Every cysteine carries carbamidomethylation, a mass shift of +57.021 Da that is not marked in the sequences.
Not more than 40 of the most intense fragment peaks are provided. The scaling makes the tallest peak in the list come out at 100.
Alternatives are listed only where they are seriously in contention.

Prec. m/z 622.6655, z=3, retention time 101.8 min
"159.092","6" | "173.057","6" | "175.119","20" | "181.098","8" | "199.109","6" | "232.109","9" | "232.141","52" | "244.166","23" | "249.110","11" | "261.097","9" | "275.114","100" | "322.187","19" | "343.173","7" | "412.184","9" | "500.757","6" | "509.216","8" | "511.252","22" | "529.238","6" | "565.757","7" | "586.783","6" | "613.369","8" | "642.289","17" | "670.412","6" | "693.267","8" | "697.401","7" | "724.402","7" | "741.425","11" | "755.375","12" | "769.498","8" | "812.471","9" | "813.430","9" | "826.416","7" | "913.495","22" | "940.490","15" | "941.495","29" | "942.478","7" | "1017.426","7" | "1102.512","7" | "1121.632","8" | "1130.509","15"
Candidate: DPGAAVMLADLAQQAGLPK
P(correct): 0.99
Competing matches: n/a
Modified residues: none | Monoisotopic mass: 1864.9717 Da | Precursor mass error: +1.6 ppm | Intensity explained: 22% | Backbone bonds with an ion: 9 of 18 | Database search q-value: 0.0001 | Precursor neutral mass: 1864.975 Da | Stretches of unproven order: D1-A5, D10-L11, Q14-L17, P18-K19
What each peak is: y2 = 244.166 | b5 = 412.184 | b6 = 511.252 | y6 = 613.369 | b7 = 642.289 | y7-NH3 = 724.402 | y7 = 741.425 | b8 = 755.375 | y8 = 812.471 | b9 = 826.416

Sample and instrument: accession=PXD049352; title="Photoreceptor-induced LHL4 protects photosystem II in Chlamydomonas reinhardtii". The sample was sourced from Chlamydomonas reinhardtii. Peptides were generated by digestion with trypsin. Instrument: Orbitrap Exploris 480.